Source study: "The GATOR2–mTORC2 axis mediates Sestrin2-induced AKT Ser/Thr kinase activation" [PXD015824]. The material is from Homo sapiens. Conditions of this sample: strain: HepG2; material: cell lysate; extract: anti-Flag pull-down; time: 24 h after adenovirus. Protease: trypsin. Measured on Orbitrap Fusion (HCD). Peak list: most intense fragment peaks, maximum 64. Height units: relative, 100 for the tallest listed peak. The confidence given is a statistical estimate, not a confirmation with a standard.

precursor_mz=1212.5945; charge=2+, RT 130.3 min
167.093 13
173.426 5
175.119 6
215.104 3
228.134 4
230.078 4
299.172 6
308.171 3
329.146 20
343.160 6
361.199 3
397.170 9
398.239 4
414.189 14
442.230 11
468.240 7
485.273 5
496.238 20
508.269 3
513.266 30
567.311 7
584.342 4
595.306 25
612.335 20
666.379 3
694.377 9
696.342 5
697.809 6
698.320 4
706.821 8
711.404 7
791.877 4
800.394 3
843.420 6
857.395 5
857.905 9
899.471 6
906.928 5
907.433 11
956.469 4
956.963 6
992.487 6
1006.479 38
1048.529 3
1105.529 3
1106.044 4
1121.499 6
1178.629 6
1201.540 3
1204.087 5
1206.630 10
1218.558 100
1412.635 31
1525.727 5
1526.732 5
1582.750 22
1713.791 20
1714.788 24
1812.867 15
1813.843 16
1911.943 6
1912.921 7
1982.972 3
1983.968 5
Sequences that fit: {"VDNLAVVMGLH[Carbamidomethyl]PDYFTSFWR": "very likely, 90%"}
PTMs: carbamidomethylation on H11
Mass error: +0.5 ppm
Matched intensity: 83%
Cleavages seen: 18 of 19
Protein: Sestrin-2 (SESN2, P58004)
Position in protein: 76-95
Organism: Homo sapiens
Precursor neutral mass: 2423.174 Da
Stretches of unproven order: V1-D2
Identified fragments: 175.119 is y1, 361.199 is y2, 508.269 is y3, 595.306 is y4, 696.342 is y5, 843.420 is y6, 1006.479 is y7, 1121.499 is y8, 1218.558 is y9, 1412.635 is y10, 706.821 is y10++, 1525.727 is y11, 1582.750 is y12, 791.877 is y12++, 1713.791 is y13, 857.395 is y13++, 1812.867 is y14, 906.928 is y14++, 1911.943 is y15, 956.469 is y15++, 1982.972 is y16, 1048.529 is y17++, 215.104 is b2, 329.146 is b3, 442.230 is b4, 513.266 is b5, 612.335 is b6, 711.404 is b7, 899.471 is b9, 1206.630 is b11, 1201.540 is y9-NH3, 697.809 is y10-H2O++, 698.320 is y10-NH3++, 496.238 is b5-NH3, 694.377 is b7-NH3, 485.273 is a5, 584.342 is a6, 1204.087 is prec-NH3++, 228.134 is internal NL, 230.078 is internal DN, 299.172 is internal NLA, 308.171 is internal LH[Carbamidomethyl], 343.160 is internal DNL, 398.239 is internal NLAV, 907.433 is y14++ 13C, 956.963 is y15++ 13C, 1526.732 is y11 13C, 1714.788 is y13 13C, 1983.968 is y16 13C